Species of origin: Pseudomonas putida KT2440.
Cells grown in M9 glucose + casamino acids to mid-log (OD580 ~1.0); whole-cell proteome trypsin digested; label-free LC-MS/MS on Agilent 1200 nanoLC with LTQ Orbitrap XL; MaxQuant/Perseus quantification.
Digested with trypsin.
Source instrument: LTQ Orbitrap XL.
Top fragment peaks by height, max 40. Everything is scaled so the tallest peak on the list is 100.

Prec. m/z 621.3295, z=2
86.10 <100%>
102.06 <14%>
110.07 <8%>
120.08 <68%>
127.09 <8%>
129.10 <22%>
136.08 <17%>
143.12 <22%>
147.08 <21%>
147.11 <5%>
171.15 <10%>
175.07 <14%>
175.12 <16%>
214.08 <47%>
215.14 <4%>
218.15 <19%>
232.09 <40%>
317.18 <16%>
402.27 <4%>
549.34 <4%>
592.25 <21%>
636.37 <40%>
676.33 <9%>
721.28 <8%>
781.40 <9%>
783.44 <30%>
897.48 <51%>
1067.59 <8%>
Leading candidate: SSGLNFSFALAK
How sure: confident
Monoisotopic mass: 1240.6452 Da
Backbone bonds with an ion: 9 of 11
Organism: Pseudomonas putida
Measured neutral mass: 1240.644 Da
Residues whose order the peaks leave open: A9-L10
Peak identities: 86.10 is imm(L/I); 120.08 is imm(F); 129.10 is y1-18; 147.08 is a2; 147.11 is y1; 175.07 is b2; 214.08 is b3-18; 218.15 is y2; 232.09 is b3; 402.27 is y4; 549.34 is y5; 636.37 is y6; 783.44 is y7; 897.48 is y8; 1067.59 is y10